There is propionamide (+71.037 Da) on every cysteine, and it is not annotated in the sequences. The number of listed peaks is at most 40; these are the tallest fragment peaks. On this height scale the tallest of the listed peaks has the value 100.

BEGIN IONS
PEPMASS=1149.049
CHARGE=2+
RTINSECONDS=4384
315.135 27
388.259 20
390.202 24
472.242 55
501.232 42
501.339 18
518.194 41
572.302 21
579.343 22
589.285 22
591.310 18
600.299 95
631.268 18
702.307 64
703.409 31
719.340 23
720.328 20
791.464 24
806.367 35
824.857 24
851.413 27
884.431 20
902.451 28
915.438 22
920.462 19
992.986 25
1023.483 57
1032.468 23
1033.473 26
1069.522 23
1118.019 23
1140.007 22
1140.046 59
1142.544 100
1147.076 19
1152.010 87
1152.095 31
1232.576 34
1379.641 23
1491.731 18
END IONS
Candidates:
#1 QGEYGLASICN[Deamidated]GGGGASAMLIQK | likely
Interpreted peaks: 388.259 is y3+ +IQK | 501.339 is y4+ +L | 703.409 is y6+ +AM | 1491.731 is y15+ | 315.135 is b3+ +QGE | 719.340 is b7+ | 806.367 is b8+ +S | 518.194 is b5-NH3+ | 631.268 is b6-NH3+ | 702.307 is b7-NH3+ | 1140.046 is p-H2O++

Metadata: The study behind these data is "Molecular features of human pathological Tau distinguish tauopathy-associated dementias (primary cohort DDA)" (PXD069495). Derived from Homo sapiens. Sample conditions: material: cerebral cortex; clinical group: chronic traumatic encephalopathy; extract: sarkosyl-insoluble fraction. Proteins were subjected to digestion with trypsin. The measurements were made on timsTOF Pro.